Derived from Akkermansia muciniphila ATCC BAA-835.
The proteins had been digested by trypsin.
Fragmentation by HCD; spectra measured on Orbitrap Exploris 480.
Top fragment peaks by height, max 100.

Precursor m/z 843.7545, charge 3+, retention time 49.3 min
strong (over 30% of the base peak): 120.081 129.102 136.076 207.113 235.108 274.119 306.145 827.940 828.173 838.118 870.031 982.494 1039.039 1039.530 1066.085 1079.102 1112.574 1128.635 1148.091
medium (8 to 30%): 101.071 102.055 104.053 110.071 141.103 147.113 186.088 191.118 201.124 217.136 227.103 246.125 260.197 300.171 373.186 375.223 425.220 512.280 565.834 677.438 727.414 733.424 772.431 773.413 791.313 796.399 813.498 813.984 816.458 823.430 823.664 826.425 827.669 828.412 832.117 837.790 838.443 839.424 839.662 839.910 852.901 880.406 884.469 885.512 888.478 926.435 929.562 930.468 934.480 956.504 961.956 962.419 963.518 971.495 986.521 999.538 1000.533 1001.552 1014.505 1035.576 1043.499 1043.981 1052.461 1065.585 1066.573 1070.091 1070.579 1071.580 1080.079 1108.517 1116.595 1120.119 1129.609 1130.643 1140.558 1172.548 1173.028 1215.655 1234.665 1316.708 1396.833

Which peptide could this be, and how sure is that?
#1 SFAFLSQEEQKYADIFLHDIK, probability 90%

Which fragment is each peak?
a2 at 207.113 | y1-H2O at 129.102 | y16++ at 982.494 | b3 at 306.145 | b2 at 235.108 | y19++ at 1148.091 | imm. Y at 136.076 | imm. F at 120.081 | y17++ at 1039.039 | y18++ at 1112.574 | y9 at 1071.580 | y7 at 885.512 | y15-NH3++ at 930.468 | y6 at 772.431 | y4 at 512.280 | y8 at 1000.533 | y10 at 1234.665 | imm. E at 102.055 | imm. H at 110.071 | imm. Q at 101.071 | y2 at 260.197 | y1 at 147.113 | y3 at 375.223

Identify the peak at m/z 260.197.
Ion y2 is the peak at m/z 260.197: the last 2 residues (IK), charge 1+.